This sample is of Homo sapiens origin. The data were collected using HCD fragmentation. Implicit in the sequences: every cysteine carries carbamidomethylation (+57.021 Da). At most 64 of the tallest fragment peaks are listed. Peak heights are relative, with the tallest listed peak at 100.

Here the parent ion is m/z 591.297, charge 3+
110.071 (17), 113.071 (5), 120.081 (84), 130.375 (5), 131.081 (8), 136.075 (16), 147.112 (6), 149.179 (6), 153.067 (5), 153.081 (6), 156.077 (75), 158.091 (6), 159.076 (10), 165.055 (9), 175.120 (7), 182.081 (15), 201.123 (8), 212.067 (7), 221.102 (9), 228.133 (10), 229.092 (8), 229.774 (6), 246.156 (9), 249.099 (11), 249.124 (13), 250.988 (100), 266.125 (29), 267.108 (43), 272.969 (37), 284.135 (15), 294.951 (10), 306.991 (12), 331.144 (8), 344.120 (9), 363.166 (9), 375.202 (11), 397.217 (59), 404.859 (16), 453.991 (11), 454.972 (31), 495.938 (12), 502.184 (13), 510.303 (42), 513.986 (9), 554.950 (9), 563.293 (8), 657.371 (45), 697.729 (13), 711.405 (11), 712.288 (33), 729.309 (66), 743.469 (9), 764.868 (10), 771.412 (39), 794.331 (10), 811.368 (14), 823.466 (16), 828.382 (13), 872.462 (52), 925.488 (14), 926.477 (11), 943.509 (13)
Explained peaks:
m/z 156.077: y1 +H
m/z 284.135: y2 +Q
m/z 397.217: y3 +L
m/z 510.303: y4 +L
m/z 657.371: y5 +F
m/z 771.412: y6 +N
m/z 872.462: y7 +T
m/z 159.076: b2 +AS
m/z 502.184: b5 +NND
m/z 729.309: b7 +LN
m/z 828.382: b8 +V
m/z 266.125: y2-H2O
m/z 267.108: y2-NH3
m/z 925.488: y8-H2O
m/z 926.477: y8-NH3
m/z 712.288: b7-NH3
m/z 131.081: a2
m/z 228.133: int. LN
m/z 229.092: int. NN
m/z 344.120: int. NND
m/z 363.166: int. TNF
m/z 375.202: int. NFL
m/z 110.071: imm. H
m/z 120.081: imm. F
ID: ASNNDLNVATNFLLQH isolated at M+1
Est. probability: 90%
PTMs: none
Elemental formula: C76H119N23O26
Calculated monoisotopic mass: 1769.8697 Da
Neutral mass: 1770.869 Da (M+1 peak)
Order not shown by the fragments: A1-S2, N3-D5, L6-N7